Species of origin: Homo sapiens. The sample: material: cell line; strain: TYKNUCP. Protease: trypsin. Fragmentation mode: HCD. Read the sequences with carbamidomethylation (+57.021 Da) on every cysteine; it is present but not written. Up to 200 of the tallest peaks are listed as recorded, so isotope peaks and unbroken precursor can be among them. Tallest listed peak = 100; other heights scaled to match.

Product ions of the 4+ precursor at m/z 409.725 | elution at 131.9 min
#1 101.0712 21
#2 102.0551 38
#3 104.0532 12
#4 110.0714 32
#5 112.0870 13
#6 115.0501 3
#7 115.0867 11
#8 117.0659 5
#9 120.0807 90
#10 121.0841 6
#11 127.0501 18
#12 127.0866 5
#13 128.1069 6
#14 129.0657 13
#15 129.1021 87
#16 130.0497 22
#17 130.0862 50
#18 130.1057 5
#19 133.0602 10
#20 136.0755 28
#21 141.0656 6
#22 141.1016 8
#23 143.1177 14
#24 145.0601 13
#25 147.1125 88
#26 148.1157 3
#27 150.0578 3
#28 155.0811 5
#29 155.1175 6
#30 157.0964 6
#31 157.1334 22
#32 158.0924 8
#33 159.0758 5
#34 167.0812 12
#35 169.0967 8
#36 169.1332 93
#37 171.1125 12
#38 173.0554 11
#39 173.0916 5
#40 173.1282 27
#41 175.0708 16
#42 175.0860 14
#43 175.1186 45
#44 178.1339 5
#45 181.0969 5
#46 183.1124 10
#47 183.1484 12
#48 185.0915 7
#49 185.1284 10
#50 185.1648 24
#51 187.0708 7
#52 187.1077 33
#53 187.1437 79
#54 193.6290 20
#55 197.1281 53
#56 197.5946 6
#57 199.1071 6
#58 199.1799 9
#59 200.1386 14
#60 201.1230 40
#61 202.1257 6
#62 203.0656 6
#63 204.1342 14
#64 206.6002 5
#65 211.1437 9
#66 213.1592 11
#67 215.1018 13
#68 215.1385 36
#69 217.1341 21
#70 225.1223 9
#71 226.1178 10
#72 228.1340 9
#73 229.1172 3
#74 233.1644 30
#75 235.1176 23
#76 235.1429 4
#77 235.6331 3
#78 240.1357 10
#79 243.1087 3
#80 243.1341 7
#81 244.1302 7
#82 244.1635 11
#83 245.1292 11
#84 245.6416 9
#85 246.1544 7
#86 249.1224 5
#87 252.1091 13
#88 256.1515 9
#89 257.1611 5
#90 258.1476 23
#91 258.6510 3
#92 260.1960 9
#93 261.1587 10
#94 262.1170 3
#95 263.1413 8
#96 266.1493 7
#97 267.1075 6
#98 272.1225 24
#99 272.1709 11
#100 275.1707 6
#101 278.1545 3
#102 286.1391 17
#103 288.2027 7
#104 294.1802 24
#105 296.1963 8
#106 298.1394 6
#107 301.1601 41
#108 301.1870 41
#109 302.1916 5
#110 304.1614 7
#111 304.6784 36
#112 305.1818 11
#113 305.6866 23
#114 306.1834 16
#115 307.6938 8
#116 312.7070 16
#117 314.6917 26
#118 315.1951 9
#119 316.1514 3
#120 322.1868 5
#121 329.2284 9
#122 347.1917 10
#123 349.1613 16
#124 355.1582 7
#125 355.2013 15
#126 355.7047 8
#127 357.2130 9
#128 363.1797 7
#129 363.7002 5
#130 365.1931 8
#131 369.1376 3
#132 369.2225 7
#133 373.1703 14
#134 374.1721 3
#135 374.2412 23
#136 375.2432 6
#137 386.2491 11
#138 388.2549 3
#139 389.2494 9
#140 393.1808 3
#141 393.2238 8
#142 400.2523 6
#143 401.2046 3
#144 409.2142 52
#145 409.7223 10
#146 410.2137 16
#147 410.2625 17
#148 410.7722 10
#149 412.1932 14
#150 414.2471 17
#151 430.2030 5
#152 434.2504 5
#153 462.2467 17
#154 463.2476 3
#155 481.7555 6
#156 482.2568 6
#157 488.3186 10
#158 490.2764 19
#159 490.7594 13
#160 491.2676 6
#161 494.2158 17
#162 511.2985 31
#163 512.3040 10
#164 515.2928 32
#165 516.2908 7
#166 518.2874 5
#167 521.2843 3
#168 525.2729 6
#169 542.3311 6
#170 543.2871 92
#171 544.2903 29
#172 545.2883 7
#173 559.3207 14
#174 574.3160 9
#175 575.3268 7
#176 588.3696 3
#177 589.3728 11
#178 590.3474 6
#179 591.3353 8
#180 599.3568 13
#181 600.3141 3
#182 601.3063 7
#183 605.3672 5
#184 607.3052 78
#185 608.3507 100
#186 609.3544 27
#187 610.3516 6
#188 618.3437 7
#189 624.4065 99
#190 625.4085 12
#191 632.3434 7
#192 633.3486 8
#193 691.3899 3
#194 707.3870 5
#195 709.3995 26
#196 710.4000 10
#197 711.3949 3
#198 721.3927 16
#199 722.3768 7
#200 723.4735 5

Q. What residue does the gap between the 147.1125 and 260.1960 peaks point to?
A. The residue mass of leucine or isoleucine (L/I) is 113.0841, which matches the gap of 113.0835.

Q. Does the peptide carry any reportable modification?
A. No, there is none to report.

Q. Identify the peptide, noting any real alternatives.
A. GSRIELGDVTPHNIK (0.99)

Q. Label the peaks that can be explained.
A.
147.1125  y1 +K
260.1960  y2 +I
374.2412  y3 +N
511.2985  y4 +H
256.1515  y4(2+)
608.3507  y5 +P
304.6784  y5(2+)
709.3995  y6 +T
355.2013  y6(2+)
462.2467  y8(2+) +DV
490.7594  y9(2+) +G
145.0601  b2 +GS
301.1601  b3 +R
414.2471  b4 +I
543.2871  b5 +E
129.1021  y1-18
130.0862  y1-17
357.2130  y3-17
691.3899  y6-18
481.7555  y9-18(2+)
127.0501  b2-18
525.2729  b5-18
263.1413  b5-18(2+)
117.0659  a2
386.2491  a4
515.2928  a5
409.7223  precursor(4+)
272.1225  internal-GDV
286.1391  internal-LGD
298.1394  internal-DVT-18
316.1514  internal-DVT
349.1613  internal-PHN
365.1931  internal-HNI
373.1703  internal-GDVT
102.0551  imm. E
110.0714  imm. H
112.0870  imm. R-17
130.1057  y1-18 iso1
148.1157  y1 iso1
305.1818  y5(2+) iso1
355.7047  y6(2+) iso1
374.1721  internal-GDVT iso1
375.2432  y3 iso1
482.2568  y9-18(2+) iso1
512.3040  y4 iso1
544.2903  b5 iso1
609.3544  y5 iso1
710.4000  y6 iso1

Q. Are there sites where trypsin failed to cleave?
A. Yes; the enzyme missed 1, after R3.

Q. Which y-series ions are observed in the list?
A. y1, y2, y3, y4, y5, y6, y8 and y9.